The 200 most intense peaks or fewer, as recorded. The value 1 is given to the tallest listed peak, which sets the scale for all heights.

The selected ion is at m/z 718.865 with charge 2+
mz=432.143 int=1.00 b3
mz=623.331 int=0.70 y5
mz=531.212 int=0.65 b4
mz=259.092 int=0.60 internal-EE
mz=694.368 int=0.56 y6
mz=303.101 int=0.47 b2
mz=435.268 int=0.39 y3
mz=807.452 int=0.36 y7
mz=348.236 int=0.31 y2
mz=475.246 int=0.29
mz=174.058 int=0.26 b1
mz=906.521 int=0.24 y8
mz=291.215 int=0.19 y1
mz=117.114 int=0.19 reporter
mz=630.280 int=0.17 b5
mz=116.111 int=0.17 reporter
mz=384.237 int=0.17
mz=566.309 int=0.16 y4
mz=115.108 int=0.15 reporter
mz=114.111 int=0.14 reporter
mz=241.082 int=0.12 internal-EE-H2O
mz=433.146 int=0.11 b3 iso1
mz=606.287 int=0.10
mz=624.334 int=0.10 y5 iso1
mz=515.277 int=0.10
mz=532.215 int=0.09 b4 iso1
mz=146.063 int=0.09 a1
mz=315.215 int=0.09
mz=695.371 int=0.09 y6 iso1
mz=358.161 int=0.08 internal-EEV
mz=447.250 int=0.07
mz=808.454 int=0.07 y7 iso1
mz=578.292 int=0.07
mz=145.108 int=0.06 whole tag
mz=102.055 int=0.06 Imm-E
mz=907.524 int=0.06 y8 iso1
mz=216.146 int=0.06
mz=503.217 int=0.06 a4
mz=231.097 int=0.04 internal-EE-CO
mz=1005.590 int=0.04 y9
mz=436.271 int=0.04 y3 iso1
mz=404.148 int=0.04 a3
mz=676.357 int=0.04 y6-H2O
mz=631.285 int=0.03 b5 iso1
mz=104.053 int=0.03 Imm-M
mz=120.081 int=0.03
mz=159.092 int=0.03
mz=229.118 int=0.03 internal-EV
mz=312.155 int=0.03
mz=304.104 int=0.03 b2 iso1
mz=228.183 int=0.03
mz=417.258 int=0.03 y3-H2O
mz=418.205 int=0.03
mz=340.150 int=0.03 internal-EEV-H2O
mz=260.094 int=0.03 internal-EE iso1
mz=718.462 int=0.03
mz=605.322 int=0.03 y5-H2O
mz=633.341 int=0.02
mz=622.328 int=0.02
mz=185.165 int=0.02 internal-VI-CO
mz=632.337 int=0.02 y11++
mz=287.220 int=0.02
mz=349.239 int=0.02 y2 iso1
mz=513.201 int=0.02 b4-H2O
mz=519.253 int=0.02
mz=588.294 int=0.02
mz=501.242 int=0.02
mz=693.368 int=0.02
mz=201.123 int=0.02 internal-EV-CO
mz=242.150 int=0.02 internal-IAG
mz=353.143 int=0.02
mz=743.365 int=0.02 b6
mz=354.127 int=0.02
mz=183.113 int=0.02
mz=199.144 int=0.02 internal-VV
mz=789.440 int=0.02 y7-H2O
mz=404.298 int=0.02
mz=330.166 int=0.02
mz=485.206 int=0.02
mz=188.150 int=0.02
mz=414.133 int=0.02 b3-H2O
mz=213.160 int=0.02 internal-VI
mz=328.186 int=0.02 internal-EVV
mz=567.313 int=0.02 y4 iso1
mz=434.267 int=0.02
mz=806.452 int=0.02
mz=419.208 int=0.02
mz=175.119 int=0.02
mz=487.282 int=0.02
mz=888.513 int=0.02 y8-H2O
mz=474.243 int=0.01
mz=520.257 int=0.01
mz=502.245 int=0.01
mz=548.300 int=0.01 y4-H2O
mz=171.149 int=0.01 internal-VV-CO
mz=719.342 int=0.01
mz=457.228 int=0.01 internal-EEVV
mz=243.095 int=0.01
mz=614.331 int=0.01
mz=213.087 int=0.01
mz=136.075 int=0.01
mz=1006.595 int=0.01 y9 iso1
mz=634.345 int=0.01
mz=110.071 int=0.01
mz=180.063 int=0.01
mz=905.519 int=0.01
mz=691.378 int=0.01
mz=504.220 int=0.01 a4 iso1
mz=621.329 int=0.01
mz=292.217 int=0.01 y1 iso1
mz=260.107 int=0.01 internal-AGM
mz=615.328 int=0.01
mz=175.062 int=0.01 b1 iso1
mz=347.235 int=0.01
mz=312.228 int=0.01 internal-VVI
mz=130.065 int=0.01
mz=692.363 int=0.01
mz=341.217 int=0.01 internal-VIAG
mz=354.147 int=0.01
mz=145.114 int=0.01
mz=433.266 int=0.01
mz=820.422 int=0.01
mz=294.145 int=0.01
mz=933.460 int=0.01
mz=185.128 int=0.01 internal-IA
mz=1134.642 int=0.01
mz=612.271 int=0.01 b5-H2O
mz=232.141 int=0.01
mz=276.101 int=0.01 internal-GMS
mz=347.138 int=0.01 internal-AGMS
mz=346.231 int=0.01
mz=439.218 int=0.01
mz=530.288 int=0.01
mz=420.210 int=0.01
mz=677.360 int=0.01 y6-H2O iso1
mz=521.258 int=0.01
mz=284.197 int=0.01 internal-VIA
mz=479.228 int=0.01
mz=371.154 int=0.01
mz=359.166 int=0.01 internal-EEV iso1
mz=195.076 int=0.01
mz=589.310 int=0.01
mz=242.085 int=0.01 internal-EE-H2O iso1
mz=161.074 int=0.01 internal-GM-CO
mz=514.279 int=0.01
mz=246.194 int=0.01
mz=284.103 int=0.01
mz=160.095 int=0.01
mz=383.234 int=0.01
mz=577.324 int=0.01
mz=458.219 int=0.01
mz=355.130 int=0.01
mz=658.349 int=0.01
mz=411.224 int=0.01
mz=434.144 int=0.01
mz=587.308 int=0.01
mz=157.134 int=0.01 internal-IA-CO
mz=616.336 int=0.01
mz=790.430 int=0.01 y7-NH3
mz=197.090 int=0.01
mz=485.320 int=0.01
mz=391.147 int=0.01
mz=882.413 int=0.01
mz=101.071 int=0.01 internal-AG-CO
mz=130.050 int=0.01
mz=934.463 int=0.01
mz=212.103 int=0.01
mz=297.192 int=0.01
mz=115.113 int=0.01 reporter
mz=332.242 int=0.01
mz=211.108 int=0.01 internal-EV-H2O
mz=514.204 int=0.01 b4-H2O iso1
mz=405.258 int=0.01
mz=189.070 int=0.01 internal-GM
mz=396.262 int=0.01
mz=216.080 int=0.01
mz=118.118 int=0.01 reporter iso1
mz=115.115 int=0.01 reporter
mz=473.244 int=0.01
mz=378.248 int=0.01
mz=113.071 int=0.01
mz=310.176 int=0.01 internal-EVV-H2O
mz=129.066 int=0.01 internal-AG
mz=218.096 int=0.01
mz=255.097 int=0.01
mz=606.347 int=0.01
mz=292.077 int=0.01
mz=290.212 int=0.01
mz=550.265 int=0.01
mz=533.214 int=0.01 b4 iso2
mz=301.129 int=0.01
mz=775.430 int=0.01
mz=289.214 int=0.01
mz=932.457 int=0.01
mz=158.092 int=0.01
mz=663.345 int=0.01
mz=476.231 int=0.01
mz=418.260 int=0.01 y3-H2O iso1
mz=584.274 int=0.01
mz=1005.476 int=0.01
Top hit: (+42.01)-MEEVVIAGMSGK(+144.10)
Assignment confidence: secure, 99%
Mods: acetylation on the N-terminus and an iTRAQ 4-plex tag on K12
Formula: C58[13C]3H105N14[15N]O20S2
Cleavages seen: 11 of 11
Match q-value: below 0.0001
Protein: Fatty acid synthase (Fasn, P19096)
Location: 1-12
Precursor neutral mass: 1435.715 Da
Stretches of unproven order: none

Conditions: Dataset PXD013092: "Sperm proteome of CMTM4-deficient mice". The sample analysed here came from Mus musculus. Sample conditions: material: sperm; itraq mix: Cmtm4 knockout and wild type. Protease for the digest: trypsin. MS instrument: Q Exactive.